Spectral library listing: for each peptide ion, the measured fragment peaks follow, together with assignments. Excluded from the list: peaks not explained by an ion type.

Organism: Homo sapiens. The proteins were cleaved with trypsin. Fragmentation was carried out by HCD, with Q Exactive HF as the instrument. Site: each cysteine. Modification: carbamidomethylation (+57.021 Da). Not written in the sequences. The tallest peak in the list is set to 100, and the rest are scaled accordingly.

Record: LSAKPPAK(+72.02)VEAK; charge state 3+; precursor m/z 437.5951
{200.140, 15.6} <y2-H2O>, {201.124, 8.8} <b2>,
{218.150, 21.1} <y2>, {226.155, 2.0} <int. KP>,
{229.118, 2.1} <int. VE>, {254.150, 3.1} <b3-H2O>,
{287.171, 3.8} <int. SAK>, {329.181, 4.5} <y3-H2O>,
{347.193, 3.8} <y3>, {369.214, 4.1} <int. PAK(+72.02)>,
{384.225, 5.1} <int. SAKP>, {407.737, 12.3} <y7++>,
{429.234, 2.1} <y4-NH3>, {446.261, 8.0} <y4>,
{456.264, 66.8} <y8++>, {466.267, 12.4} <int. PPAK(+72.02)>,
{468.283, 3.3} <int. PAK(+72.02)V>, {520.309, 4.7} <y9++>,
{565.336, 10.9} <int. PPAK(+72.02)V>, {597.324, 2.8} <int. PAK(+72.02)VE>,
{599.348, 9.3} <y11++>, {646.375, 8.0} <y5>,
{668.366, 2.4} <int. PAK(+72.02)VEA>, {694.375, 15.7} <int. PPAK(+72.02)VE>,
{717.413, 5.3} <y6>, {814.470, 31.3} <y7>,
{893.503, 6.6} <y8-H2O>, {911.522, 100.0} <y8>
Match confidence: highly likely

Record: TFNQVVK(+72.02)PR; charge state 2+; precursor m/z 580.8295
{221.129, 100.0} <a2>, {249.123, 28.9} <b2>,
{272.172, 35.7} <y2>, {472.283, 24.0} <y3>,
{670.424, 56.0} <y5>, {798.490, 29.1} <y6>,
{912.520, 53.5} <y7>
Match confidence: highly likely